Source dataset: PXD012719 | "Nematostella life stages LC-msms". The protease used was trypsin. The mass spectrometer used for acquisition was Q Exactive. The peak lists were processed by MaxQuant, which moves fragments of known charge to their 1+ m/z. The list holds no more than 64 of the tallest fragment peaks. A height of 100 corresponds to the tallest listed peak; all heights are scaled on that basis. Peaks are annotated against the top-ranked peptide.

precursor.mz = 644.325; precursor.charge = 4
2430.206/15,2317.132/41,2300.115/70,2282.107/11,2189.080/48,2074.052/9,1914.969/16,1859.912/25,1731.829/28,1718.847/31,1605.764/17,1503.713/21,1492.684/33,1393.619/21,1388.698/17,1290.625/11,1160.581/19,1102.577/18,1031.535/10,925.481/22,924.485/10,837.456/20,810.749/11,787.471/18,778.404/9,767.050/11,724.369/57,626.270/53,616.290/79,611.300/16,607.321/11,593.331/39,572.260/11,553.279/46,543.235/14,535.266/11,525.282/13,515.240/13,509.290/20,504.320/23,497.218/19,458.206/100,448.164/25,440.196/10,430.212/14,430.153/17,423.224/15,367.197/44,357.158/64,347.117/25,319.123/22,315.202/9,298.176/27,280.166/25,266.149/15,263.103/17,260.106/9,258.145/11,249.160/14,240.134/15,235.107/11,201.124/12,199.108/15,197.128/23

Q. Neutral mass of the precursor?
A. In daltons, 2573.271, from (m/z − 1.00728) × 4.

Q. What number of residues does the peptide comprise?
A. 23 residues long.

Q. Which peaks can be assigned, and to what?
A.
mz,ion
787.471,y7
1031.535,y9 +DE
1160.581,y10 +E
1388.698,y12 +VE
1503.713,y13 +D
1731.829,y15 +DL
1859.912,y16 +K
2074.052,y18 +TI
2189.080,y19 +D
2317.132,y20 +Q
2430.206,y21 +L
810.749,y21+++
258.145,b3 +GSL
201.124,y2-NH3
2300.115,y20-NH3
240.134,b3-H2O

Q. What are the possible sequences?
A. GSLQDTIKDLDVEEDEAKEQLAK, confident

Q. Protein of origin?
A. Spermatogenesis-associated protein 20-like TRX domain-containing protein (NEMVEDRAFT_v1g171824, A7SLB5), residues 412 to 434.